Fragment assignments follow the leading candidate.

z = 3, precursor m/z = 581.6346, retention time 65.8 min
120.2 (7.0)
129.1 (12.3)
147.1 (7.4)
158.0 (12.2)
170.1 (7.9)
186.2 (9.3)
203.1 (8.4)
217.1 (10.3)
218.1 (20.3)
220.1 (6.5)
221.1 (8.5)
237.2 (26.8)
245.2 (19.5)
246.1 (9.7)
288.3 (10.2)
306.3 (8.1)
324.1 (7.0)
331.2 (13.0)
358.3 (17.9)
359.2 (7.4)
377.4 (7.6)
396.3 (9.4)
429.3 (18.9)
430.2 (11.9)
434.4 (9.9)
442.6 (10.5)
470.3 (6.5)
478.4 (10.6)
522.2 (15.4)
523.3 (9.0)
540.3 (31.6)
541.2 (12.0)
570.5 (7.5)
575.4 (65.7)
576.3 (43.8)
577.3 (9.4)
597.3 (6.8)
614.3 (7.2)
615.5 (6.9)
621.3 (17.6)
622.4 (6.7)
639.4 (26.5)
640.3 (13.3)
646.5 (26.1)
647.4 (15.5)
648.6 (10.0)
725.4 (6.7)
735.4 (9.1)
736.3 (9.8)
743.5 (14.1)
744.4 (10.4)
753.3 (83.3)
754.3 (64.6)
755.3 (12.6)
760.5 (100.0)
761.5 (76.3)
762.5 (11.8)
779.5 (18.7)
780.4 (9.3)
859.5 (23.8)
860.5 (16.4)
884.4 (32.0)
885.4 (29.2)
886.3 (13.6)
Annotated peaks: 120.2 [imm. F]; 147.1 [y1]; 218.1 [y2]; 237.2 [b2]; 288.3 [y5^2+]; 324.1 [b3]; 331.2 [y3]; 377.4 [b7^2+]; 442.6 [b8^2+]; 478.4 [y4]; 522.2 [b5-H2O]; 540.3 [b5]; 541.2 [b5 M+1]; 575.4 [y5]; 621.3 [b6-H2O]; 622.4 [b6-H2O M+1]; 639.4 [b6]; 640.3 [b6 M+1]; 646.5 [y6]; 725.4 [a7]; 735.4 [b7-H2O]; 736.3 [b7-NH3]; 753.3 [b7]; 760.5 [y7]; 859.5 [y8]; 860.5 [y8 M+1]; 884.4 [b8]
Putative peptide: VHSDTVNMVNAPFLAK
Confidence: secure, 99%
Modified residues: none | Elemental formula: C77H123N21O23S | Mass error: -0.1 ppm | Share of listed intensity explained: 52% | Cleavages seen: 13 of 15 | Order taken from the database: V1-H2, D4-T5

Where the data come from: The study's record names Rhizobium sp. Leaf68 and Sphingomonas sp. Leaf257. Protease used: trypsin. Fragmentation by HCD; spectra measured on Orbitrap Fusion. Low-resolution MS/MS; allow 0.5 m/z on fragment masses.